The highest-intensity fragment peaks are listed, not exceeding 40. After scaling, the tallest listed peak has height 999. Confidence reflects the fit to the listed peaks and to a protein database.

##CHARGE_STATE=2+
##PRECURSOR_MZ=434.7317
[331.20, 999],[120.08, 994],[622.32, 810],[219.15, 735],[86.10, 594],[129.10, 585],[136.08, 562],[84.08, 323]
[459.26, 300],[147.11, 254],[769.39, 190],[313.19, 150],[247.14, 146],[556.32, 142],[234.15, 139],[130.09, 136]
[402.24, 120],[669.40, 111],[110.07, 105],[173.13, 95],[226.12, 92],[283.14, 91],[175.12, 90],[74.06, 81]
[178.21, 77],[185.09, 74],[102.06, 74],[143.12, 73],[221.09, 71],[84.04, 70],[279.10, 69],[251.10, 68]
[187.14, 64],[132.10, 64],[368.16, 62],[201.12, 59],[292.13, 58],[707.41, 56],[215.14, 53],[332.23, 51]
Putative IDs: {"VFGLAM(+15.99)SK": "near certain"}
Modified residues: oxidation on M6; Molecular formula: C39H65N9O11S; Precursor error: -4.1 ppm; Precursor neutral mass: 867.449 Da; Residues the ladder does not order: G3-M6
Identified fragments: 147.11: y1, 234.15: y2, 622.32: y6, 769.39: y7, 247.14: b2, 129.10: y1-H2O, 130.09: y1-NH3, 219.15: a2, 84.08: Imm-K-NH3, 86.10: Imm-L/I, 120.08: Imm-F

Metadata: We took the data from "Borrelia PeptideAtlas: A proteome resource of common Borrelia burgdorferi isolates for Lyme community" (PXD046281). Organism(s): Borreliella burgdorferi. Conditions of this sample: run type: fraction series; strain: B31-5A4; extract: total proteome, high pH reversed-phase fractionation; fraction: fraction 5.